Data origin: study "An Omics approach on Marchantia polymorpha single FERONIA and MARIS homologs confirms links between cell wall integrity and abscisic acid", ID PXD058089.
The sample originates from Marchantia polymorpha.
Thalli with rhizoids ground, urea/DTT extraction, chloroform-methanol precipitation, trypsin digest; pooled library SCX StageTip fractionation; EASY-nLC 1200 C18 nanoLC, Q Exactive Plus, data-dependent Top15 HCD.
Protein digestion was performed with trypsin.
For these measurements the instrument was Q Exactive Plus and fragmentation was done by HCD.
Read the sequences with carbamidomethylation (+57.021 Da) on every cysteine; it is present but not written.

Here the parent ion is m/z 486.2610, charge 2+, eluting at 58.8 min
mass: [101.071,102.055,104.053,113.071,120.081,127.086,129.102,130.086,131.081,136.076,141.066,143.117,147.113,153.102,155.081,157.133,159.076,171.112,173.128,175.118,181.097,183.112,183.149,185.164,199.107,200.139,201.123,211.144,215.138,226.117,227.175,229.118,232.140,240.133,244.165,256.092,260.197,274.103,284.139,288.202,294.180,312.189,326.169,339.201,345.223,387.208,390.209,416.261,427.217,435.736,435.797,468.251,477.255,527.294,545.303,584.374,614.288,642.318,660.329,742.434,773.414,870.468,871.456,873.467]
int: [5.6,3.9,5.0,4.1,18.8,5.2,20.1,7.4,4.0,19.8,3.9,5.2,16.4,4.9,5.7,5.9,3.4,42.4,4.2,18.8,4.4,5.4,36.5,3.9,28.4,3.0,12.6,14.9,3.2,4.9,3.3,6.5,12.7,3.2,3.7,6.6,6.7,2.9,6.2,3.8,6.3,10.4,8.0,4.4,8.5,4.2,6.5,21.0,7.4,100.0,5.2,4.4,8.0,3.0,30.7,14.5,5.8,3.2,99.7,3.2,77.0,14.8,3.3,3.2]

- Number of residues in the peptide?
  9 residues long.

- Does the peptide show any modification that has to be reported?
  None to report.

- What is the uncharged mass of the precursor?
  From (m/z − 1.00728) × 2 we get 970.507 Da.

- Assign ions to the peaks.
  175.118: y1+
232.140: y2+
345.223: y3+
416.261: y4+
545.303: y5+
660.329: y6+
773.414: y7+
387.208: y7++
870.468: y8+
435.736: y8++
199.107: b2+
312.189: b3+
427.217: b4+
527.294: y5-H2O+
642.318: y6-H2O+
181.097: b2-H2O+
294.180: b3-H2O+
171.112: a2+
477.255: parent-H2O++
183.149: internal PL-CO
201.123: internal LD-CO
211.144: internal PL
229.118: internal LD
326.169: internal PLD
102.055: imm. E

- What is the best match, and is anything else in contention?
  TPLDEALGR - 0.99

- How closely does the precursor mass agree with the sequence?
  -0.9 ppm, based on a calculated m/z of 486.2615.